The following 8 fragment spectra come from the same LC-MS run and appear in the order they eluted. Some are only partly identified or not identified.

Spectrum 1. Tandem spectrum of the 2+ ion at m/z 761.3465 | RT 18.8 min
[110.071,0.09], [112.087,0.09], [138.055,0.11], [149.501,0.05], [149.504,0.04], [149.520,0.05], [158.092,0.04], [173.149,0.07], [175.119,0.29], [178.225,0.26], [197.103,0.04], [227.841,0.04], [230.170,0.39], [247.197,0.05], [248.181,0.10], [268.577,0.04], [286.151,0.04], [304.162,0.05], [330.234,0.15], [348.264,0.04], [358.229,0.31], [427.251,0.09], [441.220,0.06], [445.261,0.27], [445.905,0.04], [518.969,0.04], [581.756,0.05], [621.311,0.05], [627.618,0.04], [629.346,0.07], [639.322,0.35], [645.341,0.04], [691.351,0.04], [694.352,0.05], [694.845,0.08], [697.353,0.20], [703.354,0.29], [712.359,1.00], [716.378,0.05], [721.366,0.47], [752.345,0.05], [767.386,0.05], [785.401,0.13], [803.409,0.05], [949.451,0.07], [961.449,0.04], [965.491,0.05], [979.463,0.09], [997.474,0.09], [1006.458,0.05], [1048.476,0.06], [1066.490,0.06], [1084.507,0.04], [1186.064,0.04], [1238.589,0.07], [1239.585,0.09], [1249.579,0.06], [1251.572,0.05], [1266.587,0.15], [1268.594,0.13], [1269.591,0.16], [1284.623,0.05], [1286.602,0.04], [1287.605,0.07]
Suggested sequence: [TMT6plex]-QSPSSS[Phospho]PTHER [95%]
Molecular formula: C56[13C]4H98N18[15N]O25P; Precursor mass error: -2.6 ppm; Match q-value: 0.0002; Species: Mus musculus; Residues the ladder does not order: P3-S4, P7-T8
Peak identities:
ion	m/z
immonium H	110.071
immonium R-NH3	112.087
y1-NH3	158.092
y1	175.119
tag ion	230.170
y2-H2O	286.151
y2	304.162
a1	330.234
b1	358.229
b2-H2O	427.251
y3	441.220
b2	445.261
y5-H2O	621.311
b4	629.346
y5	639.322
p-H3PO4 2+	712.359
b5	716.378
p-H2O 2+	752.345
b6-H3PO4	785.401
y9-H3PO4	979.463
y10-H3PO4	1066.490

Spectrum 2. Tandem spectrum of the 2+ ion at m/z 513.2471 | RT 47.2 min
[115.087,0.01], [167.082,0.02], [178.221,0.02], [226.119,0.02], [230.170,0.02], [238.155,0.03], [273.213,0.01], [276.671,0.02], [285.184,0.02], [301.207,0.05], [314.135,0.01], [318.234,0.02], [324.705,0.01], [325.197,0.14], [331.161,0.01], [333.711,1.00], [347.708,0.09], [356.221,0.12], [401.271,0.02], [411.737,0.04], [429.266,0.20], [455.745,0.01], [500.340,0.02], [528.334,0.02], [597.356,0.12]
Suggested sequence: [TMT6plex]-AQVS[Phospho]PQS [95%]
Molecular formula: C37[13C]4H70N10[15N]O17P; Precursor mass error: +0.3 ppm; Species: Mus musculus; Residues the ladder does not order: P5-S7
Peak identities:
ion	m/z
tag ion	230.170
a1	273.213
b1	301.207
y3-NH3	314.135
y3	331.161
a2	401.271
b2	429.266
a3	500.340
b3	528.334
b4-H3PO4	597.356

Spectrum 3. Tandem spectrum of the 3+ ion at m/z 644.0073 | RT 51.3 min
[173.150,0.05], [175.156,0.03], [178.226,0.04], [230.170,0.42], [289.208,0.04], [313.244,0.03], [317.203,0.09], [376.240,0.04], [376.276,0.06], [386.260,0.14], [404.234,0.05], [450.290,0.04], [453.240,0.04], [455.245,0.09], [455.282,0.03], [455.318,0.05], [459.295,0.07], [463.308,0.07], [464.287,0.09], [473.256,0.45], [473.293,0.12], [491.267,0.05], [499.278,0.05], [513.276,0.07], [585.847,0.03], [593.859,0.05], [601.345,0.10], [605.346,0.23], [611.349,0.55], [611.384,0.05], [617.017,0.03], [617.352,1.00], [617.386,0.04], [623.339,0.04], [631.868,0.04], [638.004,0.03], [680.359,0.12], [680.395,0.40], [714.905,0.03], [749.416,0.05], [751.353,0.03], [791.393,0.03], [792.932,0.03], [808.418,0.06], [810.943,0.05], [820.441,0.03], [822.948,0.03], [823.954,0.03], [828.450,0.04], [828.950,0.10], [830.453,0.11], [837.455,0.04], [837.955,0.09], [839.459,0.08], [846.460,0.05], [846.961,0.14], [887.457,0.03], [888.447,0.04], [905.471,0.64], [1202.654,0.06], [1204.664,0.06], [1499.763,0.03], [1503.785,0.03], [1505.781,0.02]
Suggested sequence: [TMT6plex]-SSS[Phospho]PK[TMT6plex]PQGC[Carbamidomethyl]SK[TMT6plex] [99%]
Molecular formula: C70[13C]12H140N18[15N]3O27PS; Precursor mass error: +0.1 ppm; Species: Mus musculus; Residues the ladder does not order: none
Peak identities:
ion	m/z
tag ion	230.170
a1	289.208
b1	317.203
a2	376.240
y1	376.276
b2	404.234
y6 2+	453.240
internal-PK[TMT6plex]	455.318
y2	463.308
b5-H3PO4 2+	464.287
b3-H3PO4	473.256
b5 2+	513.276
p-H3PO4 3+	611.349
y3	623.339
y7 2+	631.868
p-H2O 3+	638.004
y4	680.359
y8 2+	680.395
y9-H3PO4 2+	714.905
y5-NH3	791.393
y5	808.418
y6-H2O	887.457
y6-NH3	888.447
y6	905.471

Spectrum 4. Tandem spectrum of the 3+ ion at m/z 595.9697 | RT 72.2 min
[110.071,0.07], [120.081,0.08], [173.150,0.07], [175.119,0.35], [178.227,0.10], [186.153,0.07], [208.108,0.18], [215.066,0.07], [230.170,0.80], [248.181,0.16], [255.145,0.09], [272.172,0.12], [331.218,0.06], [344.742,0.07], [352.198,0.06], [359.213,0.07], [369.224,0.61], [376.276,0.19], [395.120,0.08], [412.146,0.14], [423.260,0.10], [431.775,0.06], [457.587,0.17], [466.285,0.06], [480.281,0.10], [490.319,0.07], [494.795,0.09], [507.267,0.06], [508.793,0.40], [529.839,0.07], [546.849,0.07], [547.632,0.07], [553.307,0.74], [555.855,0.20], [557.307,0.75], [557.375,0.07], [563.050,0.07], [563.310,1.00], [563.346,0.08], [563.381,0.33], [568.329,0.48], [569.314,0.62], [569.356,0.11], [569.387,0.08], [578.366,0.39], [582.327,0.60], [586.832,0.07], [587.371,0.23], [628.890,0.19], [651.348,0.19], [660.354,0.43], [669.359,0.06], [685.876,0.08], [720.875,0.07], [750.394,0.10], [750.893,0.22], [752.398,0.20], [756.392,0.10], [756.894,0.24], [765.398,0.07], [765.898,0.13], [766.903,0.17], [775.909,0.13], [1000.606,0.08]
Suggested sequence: [TMT6plex]-EK[TMT6plex]ENGFSS[Phospho]PPR [85%]; [TMT6plex]-EK[TMT6plex]ENGFS[Phospho]SPPR [10%]
The peaks do not settle the modification site.
Molecular formula: C69[13C]8H123N18[15N]2O26P; Precursor mass error: +0.5 ppm; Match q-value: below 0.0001; Species: Mus musculus; Residues the ladder does not order: K2-E3, S7-S8
Peak identities under the best match:
ion	m/z
immonium F	120.081
y1	175.119
tag ion	230.170
y2-NH3	255.145
y2	272.172
a1	331.218
y3-NH3	352.198
b1	359.213
y3	369.224
b3 2+	423.260
b4 2+	480.281
b5 2+	508.793
p-H3PO4 3+	563.310
b6 2+	582.327
b8-H3PO4 2+	660.354

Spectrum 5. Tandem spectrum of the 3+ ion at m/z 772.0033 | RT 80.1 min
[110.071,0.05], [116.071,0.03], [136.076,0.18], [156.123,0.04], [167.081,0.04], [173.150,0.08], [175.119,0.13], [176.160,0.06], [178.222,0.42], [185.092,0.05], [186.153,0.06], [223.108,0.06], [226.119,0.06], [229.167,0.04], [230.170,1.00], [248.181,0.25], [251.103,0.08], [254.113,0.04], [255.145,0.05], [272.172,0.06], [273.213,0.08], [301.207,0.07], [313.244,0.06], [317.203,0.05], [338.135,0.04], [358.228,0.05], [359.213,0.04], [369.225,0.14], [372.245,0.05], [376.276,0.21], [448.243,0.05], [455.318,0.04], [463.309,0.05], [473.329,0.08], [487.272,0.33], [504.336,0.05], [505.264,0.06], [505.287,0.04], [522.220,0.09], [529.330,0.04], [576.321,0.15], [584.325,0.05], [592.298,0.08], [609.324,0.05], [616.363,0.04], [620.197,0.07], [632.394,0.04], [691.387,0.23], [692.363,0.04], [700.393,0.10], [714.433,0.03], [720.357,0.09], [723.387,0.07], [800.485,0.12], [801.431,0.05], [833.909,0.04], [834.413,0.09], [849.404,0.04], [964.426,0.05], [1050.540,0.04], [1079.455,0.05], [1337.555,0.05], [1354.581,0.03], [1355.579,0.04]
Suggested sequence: [TMT6plex]-SMGSQEDDSGNK[TMT6plex]PSS[Phospho]YS [65%]; [TMT6plex]-SMGSQEDDSGNK[TMT6plex]PS[Phospho]SYS [25%]; [TMT6plex]-SMGSQEDDSGNK[TMT6plex]PSSYS[Phospho] [10%]
The peaks do not settle the modification site.
Species: Mus musculus
Peak identities under the best match:
ion	m/z
immonium Y	136.076
tag ion	230.170
y2-H2O	251.103
b1	317.203
y3-H3PO4	338.135
b2	448.243
b3	505.264
y5-H3PO4	522.220
b4	592.298
y5	620.197
a5	692.363
b5	720.357
b6	849.404
b7	964.426
y8-H3PO4	1050.540
b8	1079.455
b11	1337.555

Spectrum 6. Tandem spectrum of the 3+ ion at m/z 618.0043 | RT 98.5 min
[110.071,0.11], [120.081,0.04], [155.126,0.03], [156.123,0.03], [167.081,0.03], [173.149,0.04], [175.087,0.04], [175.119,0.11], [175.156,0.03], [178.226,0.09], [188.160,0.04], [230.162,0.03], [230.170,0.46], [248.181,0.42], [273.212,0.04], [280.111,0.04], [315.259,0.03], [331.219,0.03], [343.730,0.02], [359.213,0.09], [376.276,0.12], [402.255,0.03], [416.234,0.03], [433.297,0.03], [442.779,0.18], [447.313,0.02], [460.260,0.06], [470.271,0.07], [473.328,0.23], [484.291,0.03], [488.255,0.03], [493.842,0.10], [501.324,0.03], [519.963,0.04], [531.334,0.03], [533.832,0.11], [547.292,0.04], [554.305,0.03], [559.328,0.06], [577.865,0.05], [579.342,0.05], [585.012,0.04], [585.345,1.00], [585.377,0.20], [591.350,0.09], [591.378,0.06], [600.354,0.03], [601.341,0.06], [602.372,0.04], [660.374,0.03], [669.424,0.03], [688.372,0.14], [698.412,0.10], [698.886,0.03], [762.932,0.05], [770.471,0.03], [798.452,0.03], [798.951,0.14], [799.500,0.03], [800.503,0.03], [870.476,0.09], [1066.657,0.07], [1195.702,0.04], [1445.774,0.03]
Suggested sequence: [TMT6plex]-ETVELS[Phospho]PTGRPK[TMT6plex] [99%]
Molecular formula: C72[13C]8H137N18[15N]2O27P; Precursor mass error: +0.1 ppm; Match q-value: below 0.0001; Species: Mus musculus; Residues the ladder does not order: L5-S6, P7-T8, G9-R10
Peak identities:
ion	m/z
tag ion	230.170
a1	331.219
y4 2+	343.730
b1	359.213
y1	376.276
y6 2+	442.779
b2	460.260
y2	473.328
a3	531.334
y8-H3PO4 2+	533.832
b3	559.328
p-H3PO4 3+	585.345
a4	660.374
y4-NH3	669.424
b4	688.372
y11-H3PO4 2+	698.412
y5-NH3	770.471
b6-H3PO4	870.476
y8-H3PO4	1066.657
y9-H3PO4	1195.702

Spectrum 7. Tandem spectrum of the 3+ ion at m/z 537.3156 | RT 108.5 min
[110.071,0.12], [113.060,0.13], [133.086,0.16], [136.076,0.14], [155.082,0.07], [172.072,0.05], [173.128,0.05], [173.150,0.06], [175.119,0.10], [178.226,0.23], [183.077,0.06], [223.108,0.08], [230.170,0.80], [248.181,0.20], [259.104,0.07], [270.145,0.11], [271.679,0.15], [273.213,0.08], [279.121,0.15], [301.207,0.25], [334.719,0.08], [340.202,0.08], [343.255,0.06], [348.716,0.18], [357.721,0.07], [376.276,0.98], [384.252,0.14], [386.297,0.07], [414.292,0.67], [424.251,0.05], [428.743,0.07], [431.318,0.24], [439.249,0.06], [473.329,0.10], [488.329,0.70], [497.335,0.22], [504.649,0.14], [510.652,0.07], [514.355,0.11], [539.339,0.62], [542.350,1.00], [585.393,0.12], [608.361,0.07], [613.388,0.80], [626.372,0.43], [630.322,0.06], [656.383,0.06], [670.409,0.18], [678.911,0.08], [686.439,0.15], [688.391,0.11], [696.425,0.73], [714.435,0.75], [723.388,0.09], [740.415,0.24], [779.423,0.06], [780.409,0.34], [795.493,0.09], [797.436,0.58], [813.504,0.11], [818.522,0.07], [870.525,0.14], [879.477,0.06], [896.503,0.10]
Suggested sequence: [TMT6plex]-ALQATVGNSYK[TMT6plex] [99%]
Molecular formula: C66[13C]8H122N16[15N]2O21; Precursor mass error: +0.5 ppm; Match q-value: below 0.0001; Species: Mus musculus; Residues the ladder does not order: none
Peak identities:
ion	m/z
immonium Y	136.076
internal-GN	172.072
tag ion	230.170
internal-GNS	259.104
a1	273.213
b1	301.207
y1	376.276
a2	386.297
b2	414.292
a3	514.355
y2	539.339
b3	542.350
a4	585.393
y3-H2O	608.361
b4	613.388
y3	626.372
a5	686.439
b5-H2O	696.425
b5	714.435
y4-NH3	723.388
y4	740.415
y5-H2O	779.423
y5-NH3	780.409
b6-H2O	795.493
y5	797.436
b6	813.504
b7	870.525
y6-NH3	879.477
y6	896.503

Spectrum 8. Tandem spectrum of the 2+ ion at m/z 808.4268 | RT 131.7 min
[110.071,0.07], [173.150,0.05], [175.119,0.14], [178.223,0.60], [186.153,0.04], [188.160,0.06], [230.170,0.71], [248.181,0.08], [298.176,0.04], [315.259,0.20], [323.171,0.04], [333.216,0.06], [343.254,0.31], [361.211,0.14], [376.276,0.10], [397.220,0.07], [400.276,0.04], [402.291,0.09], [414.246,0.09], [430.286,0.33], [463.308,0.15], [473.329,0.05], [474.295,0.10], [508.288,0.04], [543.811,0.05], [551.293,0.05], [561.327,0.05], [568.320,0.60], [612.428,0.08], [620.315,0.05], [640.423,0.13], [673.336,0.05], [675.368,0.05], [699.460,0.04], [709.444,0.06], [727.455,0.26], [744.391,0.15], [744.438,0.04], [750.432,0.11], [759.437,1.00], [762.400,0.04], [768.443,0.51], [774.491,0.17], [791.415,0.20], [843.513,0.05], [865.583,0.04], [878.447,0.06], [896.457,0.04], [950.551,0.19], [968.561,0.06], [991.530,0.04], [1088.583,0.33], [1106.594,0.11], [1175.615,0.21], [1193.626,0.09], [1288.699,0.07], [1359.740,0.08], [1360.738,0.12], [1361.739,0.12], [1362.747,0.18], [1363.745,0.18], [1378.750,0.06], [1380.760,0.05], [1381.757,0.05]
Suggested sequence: [TMT6plex]-LSPLSPGS[Phospho]PGPAAR [99%]
Molecular formula: C65[13C]4H116N18[15N]O23P; Precursor mass error: +3.5 ppm; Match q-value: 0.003; Species: Mus musculus; Residues the ladder does not order: P3-L4, P6-S8, P9-G10, P11-A13
Peak identities:
ion	m/z
y1	175.119
tag ion	230.170
internal-SPL	298.176
a1	315.259
internal-PGPA	323.171
b1	343.254
y4-NH3	397.220
a2	402.291
y4	414.246
b2	430.286
y6-NH3	551.293
y6	568.320
a4	612.428
b4	640.423
a5	699.460
b5-H2O	709.444
b5	727.455
p-H3PO4 2+	759.437
y9-H3PO4	791.415
y10-H3PO4	878.447
b8-H3PO4	950.551
y11-H3PO4	991.530
y12-H3PO4	1088.583
y13-H3PO4	1175.615

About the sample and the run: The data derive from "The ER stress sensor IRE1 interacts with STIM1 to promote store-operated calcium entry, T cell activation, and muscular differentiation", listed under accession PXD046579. Organism: Mus musculus. Lysis, trypsin digestion, TMT labelling, pooling, Fe-NTA phosphopeptide enrichment; nanoLC C18 180 min gradient on Orbitrap Fusion Lumos, DDA with HCD MS2 in Orbitrap. Sample conditions: strain: mouse embryonic fibroblasts; material: cells; medium: 25 mM glucose medium; extract: Fe-NTA phosphopeptide enrichment; mixed genotypes: IRE1 knockout and IRE1 knockout with IRE1-HA re-expression. The proteins were cleaved with trypsin. Tandem mass spectra were obtained on Orbitrap Fusion Lumos by means of HCD fragmentation.